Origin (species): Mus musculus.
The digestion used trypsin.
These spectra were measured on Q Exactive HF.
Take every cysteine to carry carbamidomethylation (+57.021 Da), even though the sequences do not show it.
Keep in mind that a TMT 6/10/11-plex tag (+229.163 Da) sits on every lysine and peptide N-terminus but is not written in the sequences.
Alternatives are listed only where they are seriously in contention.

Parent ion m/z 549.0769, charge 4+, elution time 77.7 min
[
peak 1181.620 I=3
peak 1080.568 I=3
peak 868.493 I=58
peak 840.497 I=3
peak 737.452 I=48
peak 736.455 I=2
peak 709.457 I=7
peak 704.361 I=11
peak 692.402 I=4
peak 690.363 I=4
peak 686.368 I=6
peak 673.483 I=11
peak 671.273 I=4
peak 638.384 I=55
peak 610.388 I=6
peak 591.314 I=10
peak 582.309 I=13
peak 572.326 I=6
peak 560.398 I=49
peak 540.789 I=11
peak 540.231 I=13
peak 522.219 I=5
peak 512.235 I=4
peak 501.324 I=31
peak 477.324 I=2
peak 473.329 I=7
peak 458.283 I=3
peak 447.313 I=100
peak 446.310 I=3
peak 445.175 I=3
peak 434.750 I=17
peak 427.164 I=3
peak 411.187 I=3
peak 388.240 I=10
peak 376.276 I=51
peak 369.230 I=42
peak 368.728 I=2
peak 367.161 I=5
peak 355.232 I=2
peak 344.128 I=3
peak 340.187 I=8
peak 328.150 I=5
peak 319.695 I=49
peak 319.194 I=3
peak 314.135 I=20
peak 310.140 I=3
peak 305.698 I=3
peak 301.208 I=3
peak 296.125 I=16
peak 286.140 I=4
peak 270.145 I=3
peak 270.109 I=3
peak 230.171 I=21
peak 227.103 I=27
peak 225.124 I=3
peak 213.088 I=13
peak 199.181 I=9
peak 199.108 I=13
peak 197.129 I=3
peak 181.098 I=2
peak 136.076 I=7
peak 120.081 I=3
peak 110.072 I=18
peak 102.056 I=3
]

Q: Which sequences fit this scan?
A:
- ASIHVMPDTPEILLAK (firm, 99%)

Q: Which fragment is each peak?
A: y1 at 376.276 | y2 at 447.313 | y3 at 560.398 | y4 at 673.483 | b1 at 301.208 | b2 at 388.240 | b3 at 501.324 | b4 at 638.384 | b4²⁺ at 319.695 | b5 at 737.452 | b5²⁺ at 369.230 | b6 at 868.493 | b6²⁺ at 434.750 | b8 at 1080.568 | b8²⁺ at 540.789 | b9 at 1181.620 | b9²⁺ at 591.314 | b11²⁺ at 704.361 | b9-H2O²⁺ at 582.309 | a3 at 473.329 | a4 at 610.388 | a5 at 709.457 | a6 at 840.497 | TP-H2O internal at 181.098 | TP internal at 199.108 | PD internal at 213.088 | PE internal at 227.103 | PDT-H2O internal at 296.125 | TPE-H2O internal at 310.140 | PDT internal at 314.135 | TPE internal at 328.150 | PEI internal at 340.187 | MPD internal at 344.128 | PDTP internal at 411.187 | MPDT internal at 445.175 | PDTPE internal at 540.231 | immonium E at 102.056 | immonium H at 110.072 | tag ion at 230.171

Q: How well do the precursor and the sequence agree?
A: Calculated m/z 549.0734 implies an error of +6.4 ppm.

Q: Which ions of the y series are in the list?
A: y1, y2, y3 and y4.